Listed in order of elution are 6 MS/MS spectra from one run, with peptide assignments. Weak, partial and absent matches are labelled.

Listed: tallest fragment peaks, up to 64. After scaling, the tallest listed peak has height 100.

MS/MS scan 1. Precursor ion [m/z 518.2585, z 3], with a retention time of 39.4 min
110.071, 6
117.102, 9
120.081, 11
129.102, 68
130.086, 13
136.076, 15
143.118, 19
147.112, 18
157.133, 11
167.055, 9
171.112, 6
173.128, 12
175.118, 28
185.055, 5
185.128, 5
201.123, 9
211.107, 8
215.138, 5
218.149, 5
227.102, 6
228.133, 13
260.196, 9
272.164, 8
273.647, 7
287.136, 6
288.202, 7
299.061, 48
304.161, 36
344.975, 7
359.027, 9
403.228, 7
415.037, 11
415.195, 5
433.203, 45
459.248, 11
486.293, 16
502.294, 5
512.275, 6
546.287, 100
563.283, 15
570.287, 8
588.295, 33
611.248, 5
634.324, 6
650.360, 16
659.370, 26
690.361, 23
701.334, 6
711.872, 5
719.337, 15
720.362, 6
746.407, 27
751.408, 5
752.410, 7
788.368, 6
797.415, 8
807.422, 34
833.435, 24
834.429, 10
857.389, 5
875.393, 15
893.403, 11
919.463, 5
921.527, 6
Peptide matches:
1. DDGGSKITNYVVER | 90%
Explained intensity: 10%
Protein match: Titin (Ttn, A2ASS6)
Residues: 15598-15611
Order not shown by the fragments: D1-Y10
What each peak is:
| m/z | ion |
|---|---|
| 304.161 | y2 |
| 175.118 | y1 |
| 136.076 | imm Y |
| 403.228 | y3 |
| 287.136 | y2-NH3 |
| 502.294 | y4 |

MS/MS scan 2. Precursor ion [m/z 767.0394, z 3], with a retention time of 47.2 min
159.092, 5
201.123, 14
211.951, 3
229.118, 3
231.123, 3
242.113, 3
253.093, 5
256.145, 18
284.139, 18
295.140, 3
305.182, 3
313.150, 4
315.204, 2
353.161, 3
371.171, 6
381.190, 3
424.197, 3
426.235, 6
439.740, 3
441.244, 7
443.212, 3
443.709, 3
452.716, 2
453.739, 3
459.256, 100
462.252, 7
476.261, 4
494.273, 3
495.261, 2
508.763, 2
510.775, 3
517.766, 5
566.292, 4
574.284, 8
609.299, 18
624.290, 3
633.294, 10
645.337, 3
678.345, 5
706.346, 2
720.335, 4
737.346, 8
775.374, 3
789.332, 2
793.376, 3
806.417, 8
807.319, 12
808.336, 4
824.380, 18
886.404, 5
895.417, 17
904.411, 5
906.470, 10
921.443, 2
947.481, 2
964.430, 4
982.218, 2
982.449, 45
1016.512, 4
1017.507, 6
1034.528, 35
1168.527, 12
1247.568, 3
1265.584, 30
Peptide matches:
1. DIKHDPSLQPWSASYDPGSAK | 99%
Explained intensity: 83%
Protein match: Carbonic anhydrase 3 (Ca3, P16015)
Residues: 37-57
Order not shown by the fragments: D1-I2, K3-H4, S7-L8, P17-G18, S19-K21
What each peak is:
| m/z | ion |
|---|---|
| 459.256 | y5 |
| 982.449 | y10 |
| 1034.528 | b9 |
| 1265.584 | y12 |
| 284.139 | PW internal |
| 609.299 | b5 |
| 824.380 | y8 |
| 256.145 | PW-CO internal |
| 895.417 | y9 |
| 201.123 | a2 |
| 1168.527 | y11 |
| 906.470 | b8 |
| 633.294 | y12^2 |
| 737.346 | y7 |
| 574.284 | y6 |
| 441.244 | y5-H2O |
| 1017.507 | b9-NH3 |
| 371.171 | PWS internal |
| 426.235 | PSLQ internal |
| 517.766 | b9^2 |
| 253.093 | HD internal |
| 159.092 | imm W |
| 1016.512 | b9-H2O |
| 476.261 | b4-H2O |
| 566.292 | b10^2 |
| 313.150 | PGSA internal |
| 964.430 | y10-H2O |
| 242.113 | PGS internal |
| 775.374 | b7-H2O |
| 305.182 | y3 |
| 624.290 | y12-H2O^2 |
| 453.739 | b8^2 |
| 1247.568 | y12-H2O |
| 381.190 | KHD internal |
| 229.118 | b2 |
| 353.161 | PWS-H2O internal |
| 494.273 | b4 |
| 706.346 | b6 |
| 508.763 | b9-H2O^2 |

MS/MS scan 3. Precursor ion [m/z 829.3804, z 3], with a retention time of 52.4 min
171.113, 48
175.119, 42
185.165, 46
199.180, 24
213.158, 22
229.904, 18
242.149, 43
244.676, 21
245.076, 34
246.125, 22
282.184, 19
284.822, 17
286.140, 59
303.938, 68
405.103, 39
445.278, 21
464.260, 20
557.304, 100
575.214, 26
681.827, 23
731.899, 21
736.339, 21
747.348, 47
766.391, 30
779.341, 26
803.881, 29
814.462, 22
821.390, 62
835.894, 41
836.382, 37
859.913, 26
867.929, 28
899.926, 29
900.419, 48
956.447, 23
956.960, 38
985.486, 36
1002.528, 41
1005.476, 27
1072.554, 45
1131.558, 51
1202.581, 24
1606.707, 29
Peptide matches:
1. VADEC(cam)IQIM(ox)GGMGFM(ox)KEPGVER | 35%
2. VADEC(cam)IQIM(ox)GGM(ox)GFMKEPGVER | 25%
3. VADEC(cam)IQIMGGM(ox)GFM(ox)KEPGVER | 25%
Protein match: Very long-chain specific acyl-CoA dehydrogenase, mitochondrial (Acadvl, P50544)
Residues: 430-451
What each peak is for the leading candidate:
| m/z | ion |
|---|---|
| 557.304 | y5 |
| 286.140 | b3 |
| 171.113 | b2 |
| 747.348 | y14-CH4SO^2 |
| 175.119 | y1 |
| 835.894 | y15^2 |
| 899.926 | y16^2 |
| 575.214 | b5 |
| 779.341 | y14^2 |
| 956.447 | y17^2 |

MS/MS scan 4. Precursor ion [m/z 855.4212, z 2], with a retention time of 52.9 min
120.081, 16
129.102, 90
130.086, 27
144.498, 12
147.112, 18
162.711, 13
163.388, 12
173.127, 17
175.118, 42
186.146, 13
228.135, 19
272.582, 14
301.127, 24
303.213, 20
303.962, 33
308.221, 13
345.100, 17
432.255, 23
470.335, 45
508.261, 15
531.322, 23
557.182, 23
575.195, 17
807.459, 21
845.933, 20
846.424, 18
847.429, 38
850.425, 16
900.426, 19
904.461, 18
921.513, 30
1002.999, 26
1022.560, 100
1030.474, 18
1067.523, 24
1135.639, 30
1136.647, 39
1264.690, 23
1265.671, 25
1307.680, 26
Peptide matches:
1. DDGGTEITNYIVEKR | 99%
Explained intensity: 41%
Protein match: Titin (Ttn, A2ASS6)
Residues: 30556-30570
Order not shown by the fragments: D1-G4, Y10-I11
What each peak is:
| m/z | ion |
|---|---|
| 1022.560 | y8 |
| 175.118 | y1 |
| 1136.647 | y9 isotope |
| 921.513 | y7 |
| 1135.639 | y9 |
| 1264.690 | y10 |
| 557.182 | b6-H2O |
| 531.322 | y4 |
| 432.255 | y3 |
| 807.459 | y6 |
| 303.213 | y2 |
| 846.424 | parent-H2O^2 |
| 575.195 | b6 |
| 345.100 | b4 |

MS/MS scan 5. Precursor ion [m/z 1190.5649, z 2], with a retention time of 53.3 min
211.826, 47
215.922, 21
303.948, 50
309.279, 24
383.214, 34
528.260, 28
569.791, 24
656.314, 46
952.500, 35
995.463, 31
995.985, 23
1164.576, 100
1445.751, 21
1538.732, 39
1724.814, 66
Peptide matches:
1. NYLHQWTC(cam)LPDQNDVIHAR | 90%
Explained intensity: 64%
Protein match: Nebulin (Neb, A0A571BF58)
Order not shown by the fragments: N1-L3, T7-L9, P10-D11, Q12-I16, H17-R19
What each peak is:
| m/z | ion |
|---|---|
| 1164.576 | y10 |
| 1724.814 | y14 |
| 656.314 | b5 |
| 1538.732 | y13 |
| 952.500 | y8 |
| 383.214 | y3 |
| 995.463 | y16^2 |
| 528.260 | b4 |

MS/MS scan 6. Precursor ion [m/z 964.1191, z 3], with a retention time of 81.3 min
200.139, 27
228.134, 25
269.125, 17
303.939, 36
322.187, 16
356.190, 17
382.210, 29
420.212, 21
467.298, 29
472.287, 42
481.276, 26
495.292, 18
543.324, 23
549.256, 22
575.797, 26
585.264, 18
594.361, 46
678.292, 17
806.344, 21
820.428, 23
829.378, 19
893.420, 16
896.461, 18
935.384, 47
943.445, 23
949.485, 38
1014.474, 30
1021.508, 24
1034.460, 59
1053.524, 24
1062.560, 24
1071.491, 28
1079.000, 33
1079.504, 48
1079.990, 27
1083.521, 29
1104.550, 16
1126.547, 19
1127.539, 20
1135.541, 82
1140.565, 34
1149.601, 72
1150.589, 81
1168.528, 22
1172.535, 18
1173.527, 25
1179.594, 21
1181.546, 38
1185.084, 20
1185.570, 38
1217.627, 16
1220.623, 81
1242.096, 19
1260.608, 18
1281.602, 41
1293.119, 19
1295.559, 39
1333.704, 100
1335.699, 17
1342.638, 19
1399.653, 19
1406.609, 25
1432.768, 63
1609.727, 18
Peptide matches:
1. IM(ox)KPQDFEYIWQNFVEQEEGESK | 90%
Explained intensity: 20%
Protein match: C->U-editing enzyme APOBEC-2 (Apobec2, Q9WV35)
Residues: 178-200
Order not shown by the fragments: I1-E8, W11-Q12, G20-K23
What each peak is:
| m/z | ion |
|---|---|
| 1034.460 | y9 |
| 935.384 | y8 |
| 1281.602 | b10 |
| 1295.559 | y11 |
| 1181.546 | y10 |
| 1406.609 | y12-NH3 |
| 943.445 | y15^2 |
| 549.256 | y5 |
| 1168.528 | b9 |
| 420.212 | y4 |
| 806.344 | y7 |
| 1609.727 | y13 |
| 678.292 | y6 |
Likely co-fragmented peptide: LPNGLVIASLENYAPLSR/2 at m/z 964.04, with b4 382.210, y4 472.287, b5 495.292, y5 543.324, b6 594.361, y7 820.428, y9 1062.560, y11 1220.623, y12 1333.704, y13 1432.768

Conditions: Taxon: Mus musculus. Digested with trypsin. Mass spectrometer: Q Exactive HF. Fragmentation method: HCD.